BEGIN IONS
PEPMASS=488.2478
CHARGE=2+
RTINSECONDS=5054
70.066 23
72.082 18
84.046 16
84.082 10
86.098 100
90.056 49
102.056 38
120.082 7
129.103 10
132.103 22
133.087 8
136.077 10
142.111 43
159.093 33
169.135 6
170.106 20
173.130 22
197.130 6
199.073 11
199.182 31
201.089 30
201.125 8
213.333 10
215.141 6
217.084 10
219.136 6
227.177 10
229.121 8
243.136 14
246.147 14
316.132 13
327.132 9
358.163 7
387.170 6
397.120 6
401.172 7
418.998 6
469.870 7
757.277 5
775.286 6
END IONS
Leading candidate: LLWEAGSEA
Conf.: 90%
Next best: nothing close
Modifications: none
Calculated mass: 974.4709 Da
Share of listed intensity explained: 47%
From protein: Protocadherin beta-5 (PCDHB5, Q9Y5E4)
Organism: Homo sapiens
Order not fixed by the main ion series: W3-E8
Peak assignments: 84.046 (immonium E-18); 86.098 (immonium L/I); 90.056 (y1); 102.056 (immonium E); 159.093 (immonium W); 199.182 (a2); 201.089 (y2-18); 227.177 (b2); 387.170 (WEA internal)

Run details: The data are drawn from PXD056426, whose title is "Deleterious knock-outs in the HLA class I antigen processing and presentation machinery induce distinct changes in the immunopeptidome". The sample was prepared from Homo sapiens. Sample details: strain: HAP1; material: cultured cells; extract: HLA class I immunopeptides (W6/32 immunoprecipitation). The experiment did not involve protease digestion of the sample. MS2 spectra: HCD, acquired on Q Exactive HF.